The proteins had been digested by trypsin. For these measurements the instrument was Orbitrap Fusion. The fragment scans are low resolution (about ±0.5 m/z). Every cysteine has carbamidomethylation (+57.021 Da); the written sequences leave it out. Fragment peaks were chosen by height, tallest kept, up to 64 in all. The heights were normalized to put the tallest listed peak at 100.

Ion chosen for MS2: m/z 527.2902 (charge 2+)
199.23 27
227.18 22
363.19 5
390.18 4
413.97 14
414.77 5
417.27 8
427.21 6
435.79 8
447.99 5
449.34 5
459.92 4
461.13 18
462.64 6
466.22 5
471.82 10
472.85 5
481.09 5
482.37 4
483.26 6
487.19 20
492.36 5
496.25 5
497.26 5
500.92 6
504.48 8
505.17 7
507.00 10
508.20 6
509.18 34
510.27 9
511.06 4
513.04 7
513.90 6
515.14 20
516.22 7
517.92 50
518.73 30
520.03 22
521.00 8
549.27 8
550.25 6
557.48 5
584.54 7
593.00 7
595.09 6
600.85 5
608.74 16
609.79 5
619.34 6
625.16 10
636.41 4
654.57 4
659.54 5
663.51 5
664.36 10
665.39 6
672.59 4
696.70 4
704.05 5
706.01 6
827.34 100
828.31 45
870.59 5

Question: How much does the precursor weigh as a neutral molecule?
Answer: Multiplying (m/z − 1.00728) by 2 gives a neutral mass of 1052.566 Da.

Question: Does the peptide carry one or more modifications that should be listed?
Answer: No, nothing to report.

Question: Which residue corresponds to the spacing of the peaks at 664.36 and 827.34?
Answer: Observed 162.98, residue mass 163.06, matched to tyrosine (Y).

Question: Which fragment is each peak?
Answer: y(5) at 664.36, y(6) +Y at 827.34, b(2) +LI at 227.18, b(3) +Y at 390.18, b(4) +N at 504.48, b(5) +D at 619.34, y(3)-H2O at 417.27, b(4)-NH3 at 487.19, a(2) at 199.23, p-H2O++ at 517.92, y(5) iso1 at 665.39, y(6) iso1 at 828.31

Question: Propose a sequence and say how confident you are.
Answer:
1. LIYNDFIR, 0.95

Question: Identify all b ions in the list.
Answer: b2, b3, b4 and b5.

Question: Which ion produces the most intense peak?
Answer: What appears at m/z 827.34 is y(6), namely the last 6 residues (YNDFIR), charge 1+.

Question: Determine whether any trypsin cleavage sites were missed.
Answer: No site was missed.